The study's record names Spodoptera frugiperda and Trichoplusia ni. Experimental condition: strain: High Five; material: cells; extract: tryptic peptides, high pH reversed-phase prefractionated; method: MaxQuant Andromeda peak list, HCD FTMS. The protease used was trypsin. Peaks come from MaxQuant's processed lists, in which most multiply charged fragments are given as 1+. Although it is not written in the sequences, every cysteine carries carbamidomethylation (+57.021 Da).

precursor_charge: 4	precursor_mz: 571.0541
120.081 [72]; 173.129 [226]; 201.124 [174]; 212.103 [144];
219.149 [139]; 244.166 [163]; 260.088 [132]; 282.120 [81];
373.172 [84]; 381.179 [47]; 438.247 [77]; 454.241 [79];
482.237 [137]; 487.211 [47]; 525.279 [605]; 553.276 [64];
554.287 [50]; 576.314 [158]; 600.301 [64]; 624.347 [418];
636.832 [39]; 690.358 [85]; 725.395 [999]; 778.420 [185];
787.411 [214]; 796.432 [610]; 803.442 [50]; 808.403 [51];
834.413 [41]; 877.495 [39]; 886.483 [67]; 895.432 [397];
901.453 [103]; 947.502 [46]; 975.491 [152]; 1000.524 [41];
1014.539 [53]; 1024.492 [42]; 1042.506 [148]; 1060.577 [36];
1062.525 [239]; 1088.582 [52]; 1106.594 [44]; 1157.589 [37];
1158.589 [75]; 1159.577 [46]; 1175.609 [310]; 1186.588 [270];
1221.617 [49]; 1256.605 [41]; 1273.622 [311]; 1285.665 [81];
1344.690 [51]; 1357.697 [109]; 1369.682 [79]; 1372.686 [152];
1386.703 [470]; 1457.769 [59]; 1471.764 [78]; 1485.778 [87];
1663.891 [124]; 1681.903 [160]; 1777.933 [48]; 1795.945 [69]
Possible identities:
1. LSGDLNPLHIDPNVATVSGHPK, 0.99
Mods: none
Chemical formula: C100H161N29O32
Monoisotopic mass: 2280.1862 Da
Backbone bonds with an ion: 16 of 21
Precursor neutral mass: 2280.187 Da
What each peak is: 244.17 -> y2 +PK, 438.25 -> y4 +GH, 525.28 -> y5 +S, 624.35 -> y6 +V, 725.40 -> y7 +T, 796.43 -> y8 +A, 1106.59 -> y11 +PNV, 1221.62 -> y12 +D, 1471.76 -> y14 +HI, 1681.90 -> y16 +PL, 1795.95 -> y17 +N, 201.12 -> b2 +LS, 373.17 -> b4 +GD, 600.30 -> b6 +LN, 947.50 -> b9 +PLH, 1060.58 -> b10 +I, 1175.61 -> b11 +D, 636.83 -> b12^2+ +P, 1386.70 -> b13 +N, 1485.78 -> b14 +V, 778.42 -> y8-H2O, 877.50 -> y9-H2O, 1088.58 -> y11-H2O, 1663.89 -> y16-H2O, 1777.93 -> y17-H2O, 1157.59 -> b11-H2O, 1158.59 -> b11-NH3, 1369.68 -> b13-NH3, 173.13 -> a2, 1457.77 -> a14, 212.10 -> internal-NP, 260.09 -> internal-SGD, 282.12 -> internal-SGH, 576.31 -> internal-PLHID